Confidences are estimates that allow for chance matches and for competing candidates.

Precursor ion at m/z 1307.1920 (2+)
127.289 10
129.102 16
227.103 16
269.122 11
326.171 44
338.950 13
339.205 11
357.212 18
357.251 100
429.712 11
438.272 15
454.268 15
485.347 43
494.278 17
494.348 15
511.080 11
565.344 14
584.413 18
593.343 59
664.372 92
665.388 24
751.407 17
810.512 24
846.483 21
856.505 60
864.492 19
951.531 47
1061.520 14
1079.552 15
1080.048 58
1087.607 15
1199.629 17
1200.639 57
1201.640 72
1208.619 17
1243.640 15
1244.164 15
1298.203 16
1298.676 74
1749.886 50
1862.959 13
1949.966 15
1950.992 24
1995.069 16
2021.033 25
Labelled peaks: 357.25 = y3 +PLK; 485.35 = y4 +K; 584.41 = y5 +V; 810.51 = y7 +PE; 1749.89 = y18; 1862.96 = y19 +I; 1949.97 = y20 +S; 2021.03 = y21 +A; 1079.55 = y22^2 +H; 357.21 = b4; 593.34 = b6 +VH; 664.37 = b7 +A; 751.41 = b8 +S; 864.49 = b9 +I; 951.53 = b10 +S; 129.10 = y1-H2O; 1199.63 = y25-NH3^2; 339.21 = b4-H2O; 438.27 = b5-H2O; 846.48 = b9-H2O; 565.34 = a6; 1298.20 = parent-H2O^2; 1298.68 = parent-NH3^2; 227.10 = PE internal; 326.17 = PEV internal; 454.27 = PEVK internal
Call: VVASVHASISGSSASSTSSTPEVKPLK
Estimated confidence: good, 90%
Not ruled out: none found
Modifications: none | Calculated mass: 2612.3657 Da | Precursor error: +1.4 ppm | Matched intensity: 63% | From protein: Arf-GAP domain and FG repeat-containing protein 1 (AGFG1, P52594) | Location: 135-161 | Measured neutral mass: 2612.369 Da | Order taken from the database: V1-S4, G11-T20, P21-E22, P25-K27

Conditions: Organism of origin: Homo sapiens. Sample details: run type: fraction series; strain: HCCLM3; material: cells; health: hepatocellular carcinoma; method: Q Exactive, data-dependent LC-MS/MS. The technique used to fragment the peptides was HCD.